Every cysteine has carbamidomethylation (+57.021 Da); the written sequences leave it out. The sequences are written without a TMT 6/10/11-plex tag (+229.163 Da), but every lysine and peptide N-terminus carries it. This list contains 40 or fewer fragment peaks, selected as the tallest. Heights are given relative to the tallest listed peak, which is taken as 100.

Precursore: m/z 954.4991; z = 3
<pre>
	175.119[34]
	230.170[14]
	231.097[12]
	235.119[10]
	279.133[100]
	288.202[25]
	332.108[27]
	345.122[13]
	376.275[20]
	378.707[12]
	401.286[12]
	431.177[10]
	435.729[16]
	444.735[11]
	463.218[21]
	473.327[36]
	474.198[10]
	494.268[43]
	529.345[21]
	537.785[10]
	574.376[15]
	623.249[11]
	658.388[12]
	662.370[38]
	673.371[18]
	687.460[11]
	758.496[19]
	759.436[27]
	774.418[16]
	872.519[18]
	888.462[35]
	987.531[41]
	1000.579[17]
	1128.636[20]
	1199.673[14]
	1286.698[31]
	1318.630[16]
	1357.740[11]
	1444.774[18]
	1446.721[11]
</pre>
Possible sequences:
1. GVSEATNVSEDVSASAQQLTEQILR	99%
Precursor mass error: +4.8 ppm
Explained intensity: 52%
Cleavages seen: 18 of 24
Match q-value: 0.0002
Source protein: Chemotaxis protein (DQK91_20295, A0A6P1ZBX9)
Location: 231-255
Species: Oceanidesulfovibrio marinus
Neutral mass: 2860.475 Da
Stretches of unproven order: G1-A5, S9-D11
Annotated peaks:
<pre>
	175.119[34] = y1
	230.170[14] = cleaved tag
	231.097[12] = TE internal
	235.119[10] = n/a
	279.133[100] = n/a
	288.202[25] = y2
	332.108[27] = SED internal
	345.122[13] = n/a
	376.275[20] = n/a
	378.707[12] = n/a
	401.286[12] = y3
	431.177[10] = VSED internal
	435.729[16] = n/a
	444.735[11] = n/a
	463.218[21] = n/a
	473.327[36] = n/a
	474.198[10] = n/a
	494.268[43] = n/a
	529.345[21] = y4
	537.785[10] = n/a
	574.376[15] = n/a
	623.249[11] = n/a
	658.388[12] = y5
	662.370[38] = n/a
	673.371[18] = b5
	687.460[11] = n/a
	758.496[19] = n/a
	759.436[27] = y6
	774.418[16] = b6
	872.519[18] = y7
	888.462[35] = b7
	987.531[41] = b8
	1000.579[17] = y8
	1128.636[20] = y9
	1199.673[14] = y10
	1286.698[31] = y11
	1318.630[16] = b11
	1357.740[11] = y12
	1444.774[18] = y13
	1446.721[11] = n/a
</pre>

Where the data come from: The sample derives from Oceanidesulfovibrio marinus. Experimental condition: run type: fraction series; strain: CS1; material: cells. Digestion enzyme: trypsin. Tandem mass spectra were obtained on Q Exactive Plus by means of HCD fragmentation.